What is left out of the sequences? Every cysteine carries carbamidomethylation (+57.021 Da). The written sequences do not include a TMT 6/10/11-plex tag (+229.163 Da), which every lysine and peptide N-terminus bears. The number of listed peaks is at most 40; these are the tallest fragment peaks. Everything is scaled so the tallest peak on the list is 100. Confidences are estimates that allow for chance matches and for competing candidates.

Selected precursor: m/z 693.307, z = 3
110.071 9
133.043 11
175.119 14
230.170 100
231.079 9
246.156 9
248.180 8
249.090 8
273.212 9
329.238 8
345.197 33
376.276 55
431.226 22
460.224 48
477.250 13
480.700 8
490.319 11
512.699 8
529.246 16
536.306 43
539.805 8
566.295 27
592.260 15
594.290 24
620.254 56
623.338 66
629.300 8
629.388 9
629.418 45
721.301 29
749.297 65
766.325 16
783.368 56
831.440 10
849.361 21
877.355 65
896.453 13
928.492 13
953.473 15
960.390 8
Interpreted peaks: y1 +K at 376.276; y2 +C at 536.306; y3 +S at 623.338; y4 +C at 783.368; y5 +L at 896.453; y6 +G at 953.473; b1 +D at 345.197; b2 +D at 460.224; b3 +C at 620.254; b4 +E at 749.297; b5 +Q at 877.355; b6-64 at 960.390; a3 at 592.260; a4 at 721.301; a5 at 849.361; int(M(+15.99)T-18) at 231.079; int(M(+15.99)T) at 249.090; Imm-C(cam) at 133.043; whole tag at 230.170
Ranked matches:
1. DDCEQM(+15.99)TGLCSCK (almost certain, 99%)
Theoretical neutral mass: 2076.8990 Da
Bonds covered: 11 of 12
Precursor neutral mass: 2076.899 Da

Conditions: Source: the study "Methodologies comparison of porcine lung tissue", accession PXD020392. Species: Sus scrofa domesticus. The sample: material: lung tissue; tmt mix: control and hydrogen sulfide inhalation lung samples; fraction: fraction 4. The peptides result from digestion with trypsin. Setup: Orbitrap Fusion Lumos, HCD.